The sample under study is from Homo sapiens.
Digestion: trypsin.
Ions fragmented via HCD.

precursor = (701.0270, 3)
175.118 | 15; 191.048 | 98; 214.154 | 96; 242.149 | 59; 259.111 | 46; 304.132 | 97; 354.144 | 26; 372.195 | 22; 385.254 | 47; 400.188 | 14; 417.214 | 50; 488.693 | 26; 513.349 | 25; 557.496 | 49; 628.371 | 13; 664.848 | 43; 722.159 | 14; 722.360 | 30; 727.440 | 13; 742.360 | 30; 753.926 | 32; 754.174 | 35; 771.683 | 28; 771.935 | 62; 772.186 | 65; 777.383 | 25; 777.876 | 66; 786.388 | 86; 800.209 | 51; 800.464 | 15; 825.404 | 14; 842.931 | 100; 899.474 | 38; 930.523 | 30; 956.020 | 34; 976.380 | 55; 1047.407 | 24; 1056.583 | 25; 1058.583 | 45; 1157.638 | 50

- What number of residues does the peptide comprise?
  18 residues.

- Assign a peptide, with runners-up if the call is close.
  [+43.0058]-M[+15.9949]ILIQDGSQNTNVDKPLR
Conf.: 0.99

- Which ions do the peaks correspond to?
  175.118 (y1 +R), 385.254 (y3 +PL), 513.349 (y4 +K), 628.371 (y5 +D), 727.440 (y6 +V), 1056.583 (y9 +NTN), 664.848 (y12^2+ +GSQ), 722.360 (y13^2+ +D), 786.388 (y14^2+ +Q), 842.931 (y15^2+ +I), 899.474 (y16^2+ +L), 956.020 (y17^2+ +I), 191.048 (b1 +[+43.0058]-M[+15.9949]), 304.132 (b2 +I), 417.214 (b3 +L), 777.383 (y14-H2O^2+), 777.876 (y14-NH3^2+), 214.154 (IQ-CO internal), 242.149 (IQ internal)